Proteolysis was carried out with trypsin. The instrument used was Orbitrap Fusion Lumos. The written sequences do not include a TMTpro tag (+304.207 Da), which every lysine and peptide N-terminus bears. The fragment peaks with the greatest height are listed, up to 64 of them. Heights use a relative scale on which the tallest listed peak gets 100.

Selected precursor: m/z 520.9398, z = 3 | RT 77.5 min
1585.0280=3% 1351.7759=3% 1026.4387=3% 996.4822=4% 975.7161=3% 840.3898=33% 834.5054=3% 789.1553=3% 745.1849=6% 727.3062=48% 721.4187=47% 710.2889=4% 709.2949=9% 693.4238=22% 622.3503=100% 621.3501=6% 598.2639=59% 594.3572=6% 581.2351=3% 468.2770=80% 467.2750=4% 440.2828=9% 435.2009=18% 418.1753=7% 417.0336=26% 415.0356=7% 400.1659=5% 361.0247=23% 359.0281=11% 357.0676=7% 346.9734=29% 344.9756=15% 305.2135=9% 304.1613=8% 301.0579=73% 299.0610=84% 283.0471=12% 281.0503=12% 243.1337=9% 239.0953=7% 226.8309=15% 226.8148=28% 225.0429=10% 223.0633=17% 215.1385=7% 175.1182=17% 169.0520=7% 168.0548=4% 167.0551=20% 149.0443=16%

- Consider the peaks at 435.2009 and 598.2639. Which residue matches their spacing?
  The peaks are 163.0630 apart, matching tyrosine (Y) with residue mass 163.0633.

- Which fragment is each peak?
  175.1182 y1, 304.1613 y2, 435.2009 y3, 598.2639 y4, 727.3062 y5, 840.3898 y6, 996.4822 y8, 468.2770 b1, 622.3503 b3, 721.4187 b4, 834.5054 b5, 418.1753 y3-NH3, 581.2351 y4-NH3, 709.2949 y5-H2O, 440.2828 a1, 594.3572 a3, 693.4238 a4, 215.1385 internal LE-CO, 243.1337 internal LE, 305.2135 tag ion

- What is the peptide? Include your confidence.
  YPGVLEYMER
Confidence in the match: 99%
Alternative assignments: n/a

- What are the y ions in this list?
  y1, y2, y3, y4, y5, y6 and y8.

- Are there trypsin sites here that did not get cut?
  No missed cleavages.

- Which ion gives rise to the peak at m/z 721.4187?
  m/z 721.4187 is due to b4, that is, the first 4 residues (YPGV), charge 1+.

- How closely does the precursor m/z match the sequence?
  Expected m/z 520.9399; deviation -0.2 ppm.